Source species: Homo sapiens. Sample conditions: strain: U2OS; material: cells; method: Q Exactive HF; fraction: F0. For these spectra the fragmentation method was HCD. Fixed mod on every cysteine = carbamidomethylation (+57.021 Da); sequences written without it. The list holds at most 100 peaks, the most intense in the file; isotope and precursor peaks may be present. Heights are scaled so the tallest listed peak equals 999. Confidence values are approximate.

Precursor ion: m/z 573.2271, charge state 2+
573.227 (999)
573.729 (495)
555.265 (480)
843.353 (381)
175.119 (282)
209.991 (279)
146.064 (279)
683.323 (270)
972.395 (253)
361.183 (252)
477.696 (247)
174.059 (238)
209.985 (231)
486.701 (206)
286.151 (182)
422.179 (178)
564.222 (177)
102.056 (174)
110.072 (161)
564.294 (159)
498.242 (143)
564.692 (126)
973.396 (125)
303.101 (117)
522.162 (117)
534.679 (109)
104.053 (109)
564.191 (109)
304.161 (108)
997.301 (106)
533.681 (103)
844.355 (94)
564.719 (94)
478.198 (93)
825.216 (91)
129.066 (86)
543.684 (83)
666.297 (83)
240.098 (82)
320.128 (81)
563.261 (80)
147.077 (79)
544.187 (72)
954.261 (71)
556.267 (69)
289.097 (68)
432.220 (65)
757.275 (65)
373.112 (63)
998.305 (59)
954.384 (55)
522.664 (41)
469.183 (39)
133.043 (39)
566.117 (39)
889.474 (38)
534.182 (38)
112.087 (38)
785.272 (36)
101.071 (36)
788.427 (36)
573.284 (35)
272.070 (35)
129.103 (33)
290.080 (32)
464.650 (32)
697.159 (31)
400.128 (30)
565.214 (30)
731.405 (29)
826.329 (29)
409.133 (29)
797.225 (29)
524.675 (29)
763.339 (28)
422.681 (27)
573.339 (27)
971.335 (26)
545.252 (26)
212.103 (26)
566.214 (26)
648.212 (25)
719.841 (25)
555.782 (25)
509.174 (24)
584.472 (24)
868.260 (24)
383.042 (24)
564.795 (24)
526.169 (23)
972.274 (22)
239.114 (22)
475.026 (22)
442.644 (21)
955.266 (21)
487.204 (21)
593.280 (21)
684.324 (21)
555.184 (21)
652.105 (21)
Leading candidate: [+42.0106]-MECQGHGER (99%)
Mods: acetylation on the N-terminus | Calculated mass: 1144.4390 Da | Error: +0.6 ppm | Bonds covered: 8 of 8 | Protein's organism: Homo sapiens | Neutral mass: 1144.440 Da | Stretches of unproven order: none
Peak assignments: 573.227 (precursor^2), 573.729 (precursor^2 M+1), 555.265 (y5), 843.353 (y7), 175.119 (y1), 146.064 (a1), 683.323 (y6), 972.395 (y8), 361.183 (y3), 477.696 (y8-H2O^2), 174.059 (b1), 486.701 (y8^2), 286.151 (y2-H2O), 422.179 (y7^2), 564.222 (precursor-H2O^2), 102.056 (E immonium), 110.072 (H immonium), 498.242 (y4), 973.396 (y8 M+1), 303.101 (b2), 104.053 (M immonium), 304.161 (y2), 844.355 (y7 M+1), 564.719 (precursor-H2O^2 M+1), 478.198 (y8-H2O^2 M+1), 666.297 (y6-NH3), 556.267 (y5 M+1), 289.097 (int CQ), 757.275 (a6), 954.384 (y8-H2O), 133.043 (C(cam) immonium), 112.087 (R-NH3 immonium), 785.272 (b6), 101.071 (Q immonium), 272.070 (int EC-H2O), 290.080 (int EC), 826.329 (y7-NH3), 422.681 (y7^2 M+1), 971.335 (b8), 648.212 (b5), 487.204 (y8^2 M+1), 684.324 (y6 M+1)